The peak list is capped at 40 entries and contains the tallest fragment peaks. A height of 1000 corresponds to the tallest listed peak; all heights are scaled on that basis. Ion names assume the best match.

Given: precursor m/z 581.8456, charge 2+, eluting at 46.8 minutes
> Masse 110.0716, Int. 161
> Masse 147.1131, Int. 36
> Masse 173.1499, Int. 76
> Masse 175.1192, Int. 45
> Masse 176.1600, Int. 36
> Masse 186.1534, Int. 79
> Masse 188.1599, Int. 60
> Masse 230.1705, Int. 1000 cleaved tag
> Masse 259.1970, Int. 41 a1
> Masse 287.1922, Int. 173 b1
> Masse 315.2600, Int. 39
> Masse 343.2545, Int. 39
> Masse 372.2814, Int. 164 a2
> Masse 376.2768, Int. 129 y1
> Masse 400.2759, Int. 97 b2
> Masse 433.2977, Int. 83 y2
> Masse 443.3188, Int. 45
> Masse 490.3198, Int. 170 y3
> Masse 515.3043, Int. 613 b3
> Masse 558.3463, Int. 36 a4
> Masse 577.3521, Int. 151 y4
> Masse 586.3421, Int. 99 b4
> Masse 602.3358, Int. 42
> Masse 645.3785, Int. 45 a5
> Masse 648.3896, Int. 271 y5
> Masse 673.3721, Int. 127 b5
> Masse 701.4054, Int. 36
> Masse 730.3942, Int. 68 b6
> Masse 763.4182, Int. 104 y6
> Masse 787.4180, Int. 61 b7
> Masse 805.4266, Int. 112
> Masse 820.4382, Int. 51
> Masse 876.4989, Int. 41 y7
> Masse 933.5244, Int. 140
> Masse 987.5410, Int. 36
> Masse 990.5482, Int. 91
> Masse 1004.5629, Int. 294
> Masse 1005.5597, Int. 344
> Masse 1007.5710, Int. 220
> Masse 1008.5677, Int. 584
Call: [TMT6plex]-GLDASGGK[TMT6plex] (prob. 99%)
Mods: a TMT 6/10/11-plex tag on the N-terminus and a TMT 6/10/11-plex tag on K8
Mass error: +0.6 ppm
Explained intensity: 58%
Bonds covered: 7 of 7
Protein's organism: Drosophila melanogaster
Measured neutral mass: 1161.677 Da
Residues whose order the peaks leave open: none

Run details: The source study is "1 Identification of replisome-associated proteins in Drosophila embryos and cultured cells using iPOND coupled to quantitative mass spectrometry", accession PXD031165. The sample analysed here came from Drosophila melanogaster. The digesting enzyme was trypsin. Fragmentation type: HCD.